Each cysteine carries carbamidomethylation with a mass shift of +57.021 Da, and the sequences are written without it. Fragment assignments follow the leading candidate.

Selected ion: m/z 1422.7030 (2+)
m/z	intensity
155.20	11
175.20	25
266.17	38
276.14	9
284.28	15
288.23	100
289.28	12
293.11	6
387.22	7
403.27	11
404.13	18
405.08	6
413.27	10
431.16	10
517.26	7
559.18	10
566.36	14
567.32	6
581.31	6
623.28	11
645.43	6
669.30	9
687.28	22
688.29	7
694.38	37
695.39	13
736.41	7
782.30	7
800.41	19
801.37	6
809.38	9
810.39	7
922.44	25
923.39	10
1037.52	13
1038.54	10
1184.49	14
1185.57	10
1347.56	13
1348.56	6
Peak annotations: 175.20 = y1 +R | 288.23 = y2 +I | 403.27 = y3 +D | 566.36 = y4 +Y | 694.38 = y5 +K | 809.38 = y6 +D | 922.44 = y7 +L | 1037.52 = y8 +D | 1184.49 = y9 +F | 1347.56 = y10 +Y | 404.13 = a3 | 567.32 = y4 13C | 695.39 = y5 13C | 923.39 = y7 13C | 1038.54 = y8 13C | 1185.57 = y9 13C | 1348.56 = y10 13C
Candidate: (+43.01)-LQM(+15.99)QQLQQNNIVYFDLDKYDIR
Certainty: about even
Neutral mass: 2843.391 Da

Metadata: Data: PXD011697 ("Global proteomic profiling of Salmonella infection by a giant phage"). Experimental condition: organism: Salmonella enterica serovar Typhimurium; material: cells; medium: M9CA medium with glucose. Enzyme: trypsin. Data were collected on Orbitrap Fusion Lumos. Fragment tolerance: 0.5 m/z.